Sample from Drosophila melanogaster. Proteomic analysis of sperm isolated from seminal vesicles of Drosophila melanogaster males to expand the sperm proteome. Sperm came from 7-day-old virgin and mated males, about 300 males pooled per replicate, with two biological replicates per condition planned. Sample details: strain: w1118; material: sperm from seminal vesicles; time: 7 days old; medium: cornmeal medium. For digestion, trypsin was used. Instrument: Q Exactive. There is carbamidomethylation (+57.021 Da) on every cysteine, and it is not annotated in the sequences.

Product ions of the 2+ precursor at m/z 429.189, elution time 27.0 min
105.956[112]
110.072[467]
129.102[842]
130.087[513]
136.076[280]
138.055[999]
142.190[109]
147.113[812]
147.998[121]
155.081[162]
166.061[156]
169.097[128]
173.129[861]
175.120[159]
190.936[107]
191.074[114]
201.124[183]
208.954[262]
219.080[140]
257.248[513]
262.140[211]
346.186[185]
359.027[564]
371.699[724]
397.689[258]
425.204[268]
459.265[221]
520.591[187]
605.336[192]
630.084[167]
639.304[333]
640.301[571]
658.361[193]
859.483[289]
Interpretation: AM(ox)DVYDK
Match probability: 0.98
Modifications: oxidation on M2
Chemical formula: C36H56N8O14S
Calculated mass: 856.3637 Da
Explained intensity: 31%
Backbone bonds with an ion: 4 of 6
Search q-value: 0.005
Residues whose order the peaks leave open: A1-M2, D3-V4
Ion assignments:
m/z 129.102: y1-H2O
m/z 147.113: y1
m/z 130.087: y1-NH3
m/z 639.304: y5
m/z 136.076: Y immonium
m/z 425.204: y3
m/z 262.140: y2
m/z 155.081: b2-CH4SO
m/z 219.080: b2